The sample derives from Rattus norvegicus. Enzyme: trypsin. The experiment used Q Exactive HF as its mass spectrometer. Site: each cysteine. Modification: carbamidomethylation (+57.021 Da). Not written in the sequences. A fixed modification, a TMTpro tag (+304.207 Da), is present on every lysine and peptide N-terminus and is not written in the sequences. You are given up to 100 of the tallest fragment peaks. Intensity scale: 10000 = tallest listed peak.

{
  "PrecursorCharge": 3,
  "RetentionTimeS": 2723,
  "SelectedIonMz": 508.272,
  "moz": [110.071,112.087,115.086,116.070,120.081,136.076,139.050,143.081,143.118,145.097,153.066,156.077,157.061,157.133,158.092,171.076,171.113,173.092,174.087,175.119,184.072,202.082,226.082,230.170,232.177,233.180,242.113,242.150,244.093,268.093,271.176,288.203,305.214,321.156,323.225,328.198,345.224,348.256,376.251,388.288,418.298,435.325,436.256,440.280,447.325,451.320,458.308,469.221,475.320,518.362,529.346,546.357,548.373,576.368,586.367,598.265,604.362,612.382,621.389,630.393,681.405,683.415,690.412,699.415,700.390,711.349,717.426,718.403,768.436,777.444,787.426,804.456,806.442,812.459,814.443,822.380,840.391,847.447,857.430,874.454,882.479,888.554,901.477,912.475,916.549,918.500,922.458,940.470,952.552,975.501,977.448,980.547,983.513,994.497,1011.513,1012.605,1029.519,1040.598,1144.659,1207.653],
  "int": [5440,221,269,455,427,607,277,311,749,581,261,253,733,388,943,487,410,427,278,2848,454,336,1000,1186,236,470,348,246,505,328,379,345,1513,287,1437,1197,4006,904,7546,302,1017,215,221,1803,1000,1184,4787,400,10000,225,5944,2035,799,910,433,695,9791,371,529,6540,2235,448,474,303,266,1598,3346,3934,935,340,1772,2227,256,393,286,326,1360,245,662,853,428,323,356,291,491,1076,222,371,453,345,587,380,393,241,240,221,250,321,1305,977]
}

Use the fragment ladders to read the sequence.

Precursor at m/z 508.272 and 3+, hence neutral mass 1521.794 Da.

y ions: C-terminus first, starting mass water plus a proton (19.018):
y1 175.119: +156.101 = R
y3 469.221: +294.102 = a mass that would fit F + M(+15.99), or M + Y
y4 598.265: +129.044 = E
y5 711.349: +113.084 = L/I
y6 840.391: +129.042 = E
y7 977.448: +137.057 = H
From the end of the y ladder to the whole peptide (MH+): 545.35 = a mass that would fit L/I + Q, after taking off the terminal +304.21

b series, read from the N-terminus, beginning at a proton (1.007):
b1 418.298: +417.291 = L/I with the terminal +304.21
b2 546.357: +128.059 = Q
b3 683.415: +137.058 = H
b4 812.459: +129.044 = E

Sequence with mass gaps: LQHELE[294.102]R. L stands for leucine or isoleucine, which have the same mass.

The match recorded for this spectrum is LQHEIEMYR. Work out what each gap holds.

294.102 Da is MY, whose residues add up to 294.104.
Calculated mass 1521.793 Da; observed 1521.794 Da.

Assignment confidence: 0.99
Fragment annotation: 175.119 y1 | 469.221 y3 | 598.265 y4 | 711.349 y5 | 840.391 y6 | 977.448 y7 | 418.298 b1 | 546.357 b2 | 683.415 b3 | 812.459 b4 | 158.092 y1-NH3 | 321.156 y2-NH3 | 822.380 y6-H2O | 518.362 a2 | 110.071 immonium H | 112.087 immonium R-NH3 | 136.076 immonium Y | 305.214 intact tag